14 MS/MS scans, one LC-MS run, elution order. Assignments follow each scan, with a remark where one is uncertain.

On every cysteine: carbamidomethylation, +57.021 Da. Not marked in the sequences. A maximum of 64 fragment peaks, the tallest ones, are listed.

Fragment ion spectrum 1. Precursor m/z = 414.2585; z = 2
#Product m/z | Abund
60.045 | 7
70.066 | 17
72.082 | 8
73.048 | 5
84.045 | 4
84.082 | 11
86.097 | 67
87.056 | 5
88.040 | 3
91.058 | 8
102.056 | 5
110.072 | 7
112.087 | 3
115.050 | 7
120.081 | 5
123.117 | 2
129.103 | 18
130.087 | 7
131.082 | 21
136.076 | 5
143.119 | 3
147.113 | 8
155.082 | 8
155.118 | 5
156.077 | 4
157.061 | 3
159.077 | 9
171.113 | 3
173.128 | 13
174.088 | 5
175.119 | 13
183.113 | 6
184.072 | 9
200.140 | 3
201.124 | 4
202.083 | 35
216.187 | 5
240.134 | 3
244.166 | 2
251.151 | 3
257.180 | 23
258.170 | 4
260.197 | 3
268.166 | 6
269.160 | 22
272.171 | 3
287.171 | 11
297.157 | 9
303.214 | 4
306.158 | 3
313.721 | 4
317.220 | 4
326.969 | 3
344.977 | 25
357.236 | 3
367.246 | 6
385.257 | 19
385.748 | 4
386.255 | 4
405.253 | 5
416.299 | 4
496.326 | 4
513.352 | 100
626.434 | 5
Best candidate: GGSLPIRK (0.95)
Modifications: none
Chemical formula: C36H66N12O10
Calculated monoisotopic mass: 826.5025 Da
Intensity explained: 62%
Organism: Ectocarpus siliculosus
Peak labels: Imm-S 60.045; Imm-P 70.066; Imm-K-NH3 84.082; Imm-L/I 86.097; a2 87.056; Imm-R-NH3 112.087; b2 115.050; y1-H2O 129.103; y1-NH3 130.087; y1 147.113; int. SL-CO 173.128; a3 174.088; int. SL-H2O 183.113; b3-H2O 184.072; int. SL 201.124; b3 202.083; y4++ 257.180; b4-H2O 297.157; y2 303.214; y5++ 313.721; y6++ 357.236; int. PIR 367.246; y7++ 385.748; precursor-H2O++ 405.253; y3 416.299; y4-NH3 496.326; y4 513.352; y5 626.434

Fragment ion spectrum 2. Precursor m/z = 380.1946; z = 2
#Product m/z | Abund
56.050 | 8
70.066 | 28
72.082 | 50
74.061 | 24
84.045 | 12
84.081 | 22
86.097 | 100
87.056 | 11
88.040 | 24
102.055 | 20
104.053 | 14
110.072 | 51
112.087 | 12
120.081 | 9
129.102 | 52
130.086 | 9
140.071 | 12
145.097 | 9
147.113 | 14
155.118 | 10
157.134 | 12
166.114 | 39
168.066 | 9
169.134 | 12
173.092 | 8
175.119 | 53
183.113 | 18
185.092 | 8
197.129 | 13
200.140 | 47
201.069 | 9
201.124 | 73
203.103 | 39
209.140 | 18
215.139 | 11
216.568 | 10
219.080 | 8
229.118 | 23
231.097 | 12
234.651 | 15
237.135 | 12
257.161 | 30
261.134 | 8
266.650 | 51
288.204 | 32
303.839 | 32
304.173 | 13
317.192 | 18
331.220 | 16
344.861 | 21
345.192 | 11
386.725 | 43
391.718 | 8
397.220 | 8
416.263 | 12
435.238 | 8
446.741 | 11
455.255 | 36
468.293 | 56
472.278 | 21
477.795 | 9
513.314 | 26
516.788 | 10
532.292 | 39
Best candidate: MDPVAAR (0.55) / other (0.45)
Peak labels: Imm-P 70.066; Imm-V 72.082; Imm-D 88.040; Imm-M 104.053; Imm-R-NH3 112.087; y1 175.119; a2 219.080; y5++ 257.161; y3 317.192; y4 416.263; y5 513.314

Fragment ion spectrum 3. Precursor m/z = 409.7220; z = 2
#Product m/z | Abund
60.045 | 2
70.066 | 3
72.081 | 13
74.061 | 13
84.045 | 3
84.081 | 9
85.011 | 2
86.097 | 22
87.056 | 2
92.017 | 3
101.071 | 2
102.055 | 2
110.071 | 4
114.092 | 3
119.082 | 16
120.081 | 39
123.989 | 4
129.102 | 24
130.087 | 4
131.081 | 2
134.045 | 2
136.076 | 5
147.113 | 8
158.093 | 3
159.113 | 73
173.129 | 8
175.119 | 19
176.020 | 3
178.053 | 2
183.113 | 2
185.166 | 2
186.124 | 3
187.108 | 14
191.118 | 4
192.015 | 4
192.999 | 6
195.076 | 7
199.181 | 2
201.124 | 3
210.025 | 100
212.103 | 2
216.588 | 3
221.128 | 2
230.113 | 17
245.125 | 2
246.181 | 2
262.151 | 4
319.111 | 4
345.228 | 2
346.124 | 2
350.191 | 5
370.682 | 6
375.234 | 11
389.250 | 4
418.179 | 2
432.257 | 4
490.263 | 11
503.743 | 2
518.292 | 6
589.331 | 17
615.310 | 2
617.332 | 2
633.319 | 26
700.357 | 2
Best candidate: TQVDLSR (0.90)
Modifications: none
Chemical formula: C33H59N11O13
Calculated monoisotopic mass: 817.4294 Da
Intensity explained: 26%
Peak labels: Imm-S 60.045; Imm-V 72.081; a1 74.061; Imm-Q-NH3 84.045; Imm-L/I 86.097; Imm-Q 101.071; y1-NH3 158.093; y1 175.119; b2-H2O 212.103; b2 230.113; y2-NH3 245.125; y2 262.151; y6-H2O++ 350.191; y3 375.234; y4 490.263; y5 589.331; y6-NH3 700.357

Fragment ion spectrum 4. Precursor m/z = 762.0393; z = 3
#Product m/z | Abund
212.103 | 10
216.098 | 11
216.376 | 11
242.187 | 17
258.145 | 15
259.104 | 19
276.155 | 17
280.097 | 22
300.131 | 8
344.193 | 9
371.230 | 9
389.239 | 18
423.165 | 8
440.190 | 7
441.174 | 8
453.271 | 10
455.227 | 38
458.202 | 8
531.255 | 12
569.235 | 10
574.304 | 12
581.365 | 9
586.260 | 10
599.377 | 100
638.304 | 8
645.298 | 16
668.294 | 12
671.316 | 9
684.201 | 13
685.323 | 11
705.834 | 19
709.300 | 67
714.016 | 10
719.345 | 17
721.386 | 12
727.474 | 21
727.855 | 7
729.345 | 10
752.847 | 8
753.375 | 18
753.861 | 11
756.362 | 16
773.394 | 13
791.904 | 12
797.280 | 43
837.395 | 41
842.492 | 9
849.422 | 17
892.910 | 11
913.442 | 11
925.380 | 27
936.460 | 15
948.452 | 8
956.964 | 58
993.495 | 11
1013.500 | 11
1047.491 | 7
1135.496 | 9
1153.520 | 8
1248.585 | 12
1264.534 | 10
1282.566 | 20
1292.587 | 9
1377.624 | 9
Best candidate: GSNISQDKIFTECDESR(+14.02)RK (0.45) / GSNISQDKIFTECDESRR(+14.02)K (0.45) / other (0.10)
The peaks do not settle the modification site.
Organism: Ectocarpus siliculosus
Peak labels under the best match: b3 259.104; y10++ 671.316; y17+++ 714.016; y11-NH3++ 719.345; y11++ 727.855; precursor-NH3+++ 756.362; y12++ 791.904; y13++ 849.422; y14++ 913.442; y15-NH3++ 948.452; y15++ 956.964; y16++ 1013.500

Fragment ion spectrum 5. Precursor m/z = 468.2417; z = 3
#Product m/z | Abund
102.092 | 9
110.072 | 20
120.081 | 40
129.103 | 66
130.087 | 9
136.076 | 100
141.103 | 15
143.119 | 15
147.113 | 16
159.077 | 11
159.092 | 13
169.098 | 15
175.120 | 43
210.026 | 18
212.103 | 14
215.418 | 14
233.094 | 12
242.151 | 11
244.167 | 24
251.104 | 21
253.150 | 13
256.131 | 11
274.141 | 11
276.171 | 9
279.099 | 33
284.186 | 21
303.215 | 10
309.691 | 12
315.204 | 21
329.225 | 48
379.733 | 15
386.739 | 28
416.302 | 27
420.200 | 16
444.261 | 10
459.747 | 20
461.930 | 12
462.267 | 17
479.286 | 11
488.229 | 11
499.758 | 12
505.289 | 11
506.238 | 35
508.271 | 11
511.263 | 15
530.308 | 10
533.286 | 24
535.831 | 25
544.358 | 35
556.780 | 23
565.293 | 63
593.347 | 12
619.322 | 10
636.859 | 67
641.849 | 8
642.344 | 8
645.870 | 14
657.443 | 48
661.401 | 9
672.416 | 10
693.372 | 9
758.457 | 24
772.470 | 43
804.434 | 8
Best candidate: no confident match

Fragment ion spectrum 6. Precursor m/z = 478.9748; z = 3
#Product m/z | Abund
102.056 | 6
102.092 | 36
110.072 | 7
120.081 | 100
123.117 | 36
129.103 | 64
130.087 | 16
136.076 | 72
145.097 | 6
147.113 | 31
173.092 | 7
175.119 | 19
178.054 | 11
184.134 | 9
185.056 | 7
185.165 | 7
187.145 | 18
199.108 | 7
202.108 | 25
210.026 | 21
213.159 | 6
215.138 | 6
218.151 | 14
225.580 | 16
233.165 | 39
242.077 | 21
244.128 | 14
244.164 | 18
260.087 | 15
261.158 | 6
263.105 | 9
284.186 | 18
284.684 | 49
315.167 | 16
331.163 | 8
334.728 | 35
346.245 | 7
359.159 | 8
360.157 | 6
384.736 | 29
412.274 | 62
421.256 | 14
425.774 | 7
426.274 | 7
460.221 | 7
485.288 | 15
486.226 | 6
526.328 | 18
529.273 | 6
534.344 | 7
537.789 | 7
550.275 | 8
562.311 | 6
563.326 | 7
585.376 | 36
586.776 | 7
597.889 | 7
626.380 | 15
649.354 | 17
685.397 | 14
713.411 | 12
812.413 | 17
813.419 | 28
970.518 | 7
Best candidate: no peptide assigned

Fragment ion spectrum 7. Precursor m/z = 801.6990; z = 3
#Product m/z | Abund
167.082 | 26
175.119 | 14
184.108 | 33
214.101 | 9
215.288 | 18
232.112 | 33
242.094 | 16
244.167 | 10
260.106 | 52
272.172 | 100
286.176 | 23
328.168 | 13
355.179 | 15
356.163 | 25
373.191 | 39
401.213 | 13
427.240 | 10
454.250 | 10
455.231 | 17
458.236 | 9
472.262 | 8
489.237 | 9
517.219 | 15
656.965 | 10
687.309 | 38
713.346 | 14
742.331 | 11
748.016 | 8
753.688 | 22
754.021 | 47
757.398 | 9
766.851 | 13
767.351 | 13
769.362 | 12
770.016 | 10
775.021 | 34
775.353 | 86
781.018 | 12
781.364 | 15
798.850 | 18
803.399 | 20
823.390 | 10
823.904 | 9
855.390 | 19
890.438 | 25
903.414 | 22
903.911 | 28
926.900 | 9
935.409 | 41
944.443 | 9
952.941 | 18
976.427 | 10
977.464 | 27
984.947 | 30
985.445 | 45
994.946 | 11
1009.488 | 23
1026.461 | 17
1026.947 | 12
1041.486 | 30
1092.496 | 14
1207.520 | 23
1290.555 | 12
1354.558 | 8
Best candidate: QMIVCINK(+14.02)MDDSSVM(+15.99)YGEPR (0.60) / QMIVCINK(+14.02)M(+15.99)DDSSVMYGEPR (0.30)
The peaks do not settle the modification site.
Organism: Ectocarpus siliculosus
Peak labels under the best match: y1 175.119; a2 232.112; b2-H2O 242.094; b2 260.106; y2 272.172; b3-H2O 355.179; b3-NH3 356.163; b3 373.191; y3 401.213; b4-H2O 454.250; b4-NH3 455.231; y4 458.236; b4 472.262; y7-CH4SO 803.399; y8-CH4SO 890.438; y9-CH4SO 977.464; y10-CH4SO 1092.496; y11-CH4SO 1207.520

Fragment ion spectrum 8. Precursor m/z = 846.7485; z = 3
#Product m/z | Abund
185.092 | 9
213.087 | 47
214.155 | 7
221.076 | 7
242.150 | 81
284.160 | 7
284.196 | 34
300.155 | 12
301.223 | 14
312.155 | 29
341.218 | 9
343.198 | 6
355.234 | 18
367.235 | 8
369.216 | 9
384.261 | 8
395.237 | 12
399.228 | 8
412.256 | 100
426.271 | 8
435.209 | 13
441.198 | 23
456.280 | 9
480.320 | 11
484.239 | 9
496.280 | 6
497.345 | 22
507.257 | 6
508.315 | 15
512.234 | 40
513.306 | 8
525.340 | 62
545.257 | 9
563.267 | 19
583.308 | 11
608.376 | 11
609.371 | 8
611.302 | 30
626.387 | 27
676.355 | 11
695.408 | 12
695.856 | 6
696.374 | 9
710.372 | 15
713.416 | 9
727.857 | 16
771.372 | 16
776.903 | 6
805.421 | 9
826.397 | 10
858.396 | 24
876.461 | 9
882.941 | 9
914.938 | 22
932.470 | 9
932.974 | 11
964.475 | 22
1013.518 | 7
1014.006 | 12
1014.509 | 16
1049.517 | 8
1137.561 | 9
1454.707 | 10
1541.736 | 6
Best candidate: no confident match

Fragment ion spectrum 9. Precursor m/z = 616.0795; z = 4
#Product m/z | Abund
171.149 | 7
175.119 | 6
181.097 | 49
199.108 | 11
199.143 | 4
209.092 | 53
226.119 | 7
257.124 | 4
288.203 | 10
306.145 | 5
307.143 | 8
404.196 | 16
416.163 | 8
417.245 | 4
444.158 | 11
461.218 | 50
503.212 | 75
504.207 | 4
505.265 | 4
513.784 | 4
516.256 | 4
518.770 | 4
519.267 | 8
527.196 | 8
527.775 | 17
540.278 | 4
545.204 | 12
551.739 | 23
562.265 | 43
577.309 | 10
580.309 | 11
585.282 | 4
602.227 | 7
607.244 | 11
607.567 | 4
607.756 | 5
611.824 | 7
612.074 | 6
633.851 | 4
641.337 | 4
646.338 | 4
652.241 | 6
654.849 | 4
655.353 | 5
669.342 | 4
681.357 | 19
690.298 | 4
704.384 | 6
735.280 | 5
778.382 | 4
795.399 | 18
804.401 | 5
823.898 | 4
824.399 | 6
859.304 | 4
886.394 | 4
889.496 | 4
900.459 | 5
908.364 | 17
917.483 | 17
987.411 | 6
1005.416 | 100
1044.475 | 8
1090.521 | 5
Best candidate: not identified

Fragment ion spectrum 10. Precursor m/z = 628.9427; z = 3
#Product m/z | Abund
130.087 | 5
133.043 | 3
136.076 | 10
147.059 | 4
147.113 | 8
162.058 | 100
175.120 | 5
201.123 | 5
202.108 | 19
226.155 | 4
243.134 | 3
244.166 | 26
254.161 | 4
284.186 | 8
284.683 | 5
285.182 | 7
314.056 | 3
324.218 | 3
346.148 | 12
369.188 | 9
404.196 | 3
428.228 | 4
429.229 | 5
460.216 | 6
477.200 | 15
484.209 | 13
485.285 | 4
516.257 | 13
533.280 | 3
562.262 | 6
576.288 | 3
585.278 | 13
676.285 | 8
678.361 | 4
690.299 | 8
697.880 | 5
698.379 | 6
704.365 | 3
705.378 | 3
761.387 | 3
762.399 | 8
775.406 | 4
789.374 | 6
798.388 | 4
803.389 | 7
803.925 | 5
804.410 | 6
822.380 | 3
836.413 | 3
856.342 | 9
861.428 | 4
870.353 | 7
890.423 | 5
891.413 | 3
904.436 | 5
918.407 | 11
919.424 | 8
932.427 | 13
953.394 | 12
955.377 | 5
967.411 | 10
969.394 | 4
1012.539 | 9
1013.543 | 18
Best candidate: no peptide assigned

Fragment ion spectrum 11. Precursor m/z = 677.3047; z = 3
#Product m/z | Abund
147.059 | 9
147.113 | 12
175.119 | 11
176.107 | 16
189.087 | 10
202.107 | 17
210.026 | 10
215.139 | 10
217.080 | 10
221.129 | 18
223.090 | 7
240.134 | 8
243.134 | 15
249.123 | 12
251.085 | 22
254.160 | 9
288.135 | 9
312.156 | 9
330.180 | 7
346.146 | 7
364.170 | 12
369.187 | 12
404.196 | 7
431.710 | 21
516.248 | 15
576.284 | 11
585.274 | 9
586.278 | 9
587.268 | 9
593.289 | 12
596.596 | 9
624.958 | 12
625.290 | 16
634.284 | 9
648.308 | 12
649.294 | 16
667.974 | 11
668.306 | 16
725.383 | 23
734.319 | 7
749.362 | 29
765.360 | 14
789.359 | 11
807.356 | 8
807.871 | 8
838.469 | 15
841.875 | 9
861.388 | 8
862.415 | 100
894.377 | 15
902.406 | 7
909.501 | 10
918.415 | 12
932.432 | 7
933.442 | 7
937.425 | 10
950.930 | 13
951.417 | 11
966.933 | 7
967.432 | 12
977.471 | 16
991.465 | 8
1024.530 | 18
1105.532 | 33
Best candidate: not identified

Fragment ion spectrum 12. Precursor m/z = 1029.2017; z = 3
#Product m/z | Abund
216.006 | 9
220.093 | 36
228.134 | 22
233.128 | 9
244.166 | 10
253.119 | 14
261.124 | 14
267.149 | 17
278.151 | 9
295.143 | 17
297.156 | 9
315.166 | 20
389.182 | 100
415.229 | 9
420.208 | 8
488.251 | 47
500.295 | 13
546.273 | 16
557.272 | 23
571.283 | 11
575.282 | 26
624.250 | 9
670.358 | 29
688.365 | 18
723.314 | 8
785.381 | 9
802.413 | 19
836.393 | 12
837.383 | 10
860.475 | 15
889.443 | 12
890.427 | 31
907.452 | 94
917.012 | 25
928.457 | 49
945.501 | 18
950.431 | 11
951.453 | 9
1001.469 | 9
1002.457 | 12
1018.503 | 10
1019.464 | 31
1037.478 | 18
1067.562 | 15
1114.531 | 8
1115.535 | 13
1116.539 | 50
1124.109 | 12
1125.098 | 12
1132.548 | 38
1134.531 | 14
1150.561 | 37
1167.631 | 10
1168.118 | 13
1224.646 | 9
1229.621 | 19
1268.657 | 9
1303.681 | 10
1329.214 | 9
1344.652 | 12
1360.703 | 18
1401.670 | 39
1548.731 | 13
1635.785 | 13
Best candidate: unassigned

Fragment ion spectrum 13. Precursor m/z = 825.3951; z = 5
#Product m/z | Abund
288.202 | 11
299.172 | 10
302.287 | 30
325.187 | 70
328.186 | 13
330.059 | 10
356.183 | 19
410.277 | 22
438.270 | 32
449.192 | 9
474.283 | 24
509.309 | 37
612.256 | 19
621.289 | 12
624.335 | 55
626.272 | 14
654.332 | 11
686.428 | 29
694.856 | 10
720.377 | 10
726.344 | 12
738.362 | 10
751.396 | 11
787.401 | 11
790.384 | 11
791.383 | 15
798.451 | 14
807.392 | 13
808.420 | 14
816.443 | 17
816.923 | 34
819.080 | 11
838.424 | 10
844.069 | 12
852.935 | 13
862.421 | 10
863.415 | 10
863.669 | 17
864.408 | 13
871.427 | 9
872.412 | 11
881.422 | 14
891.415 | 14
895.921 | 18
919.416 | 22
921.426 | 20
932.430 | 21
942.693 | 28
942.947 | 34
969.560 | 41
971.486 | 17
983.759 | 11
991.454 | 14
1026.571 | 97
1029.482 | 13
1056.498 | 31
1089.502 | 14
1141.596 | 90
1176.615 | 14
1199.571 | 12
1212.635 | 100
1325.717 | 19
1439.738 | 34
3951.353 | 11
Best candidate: (+42.01)-AEISTEDAVEQLHQMFGDYDKTALANVLEAHGGHVER (0.60) / other (0.40)
Peak labels: a3 328.186; b3 356.183; y6 654.332; y13++ 694.856; y14++ 751.396; y7 791.383; y23+++ 844.069; y8 862.421; y25+++ 932.430; y9 991.454

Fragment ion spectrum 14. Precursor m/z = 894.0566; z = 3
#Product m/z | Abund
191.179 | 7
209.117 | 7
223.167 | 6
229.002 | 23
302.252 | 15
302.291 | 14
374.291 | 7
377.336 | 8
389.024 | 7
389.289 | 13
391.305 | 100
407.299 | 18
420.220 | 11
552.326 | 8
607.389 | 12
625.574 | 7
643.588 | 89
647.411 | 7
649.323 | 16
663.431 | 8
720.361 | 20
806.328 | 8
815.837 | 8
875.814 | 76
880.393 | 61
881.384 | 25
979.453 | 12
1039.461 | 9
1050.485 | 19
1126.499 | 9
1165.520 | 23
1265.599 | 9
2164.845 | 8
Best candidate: unknown
A peptide near this m/z would explain some peaks: AGYRDGFGASGSCEVDAVCATQSGTR (3+), giving y4 420.220; y6 649.323; y7 720.361; y8 880.393; b11 1039.461; y11 1165.520

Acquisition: Origin (species): Ectocarpus siliculosus. The study surveys histone post-translational modifications in the brown alga Ectocarpus by mass spectrometry of gel-purified histones. It combines this census with ChIP-seq and RNA-seq of sporophyte and gametophyte generations to relate histone marks to generation-biased gene expression. The deposited runs are identification runs. Conditions of this sample: strain: Ec32; material: histones from isolated nuclei; extract: acid-extracted histones, SDS-PAGE gel band, protease digest. The sample was digested using trypsin. Spectra from Q Exactive HF-X, fragmentation method HCD.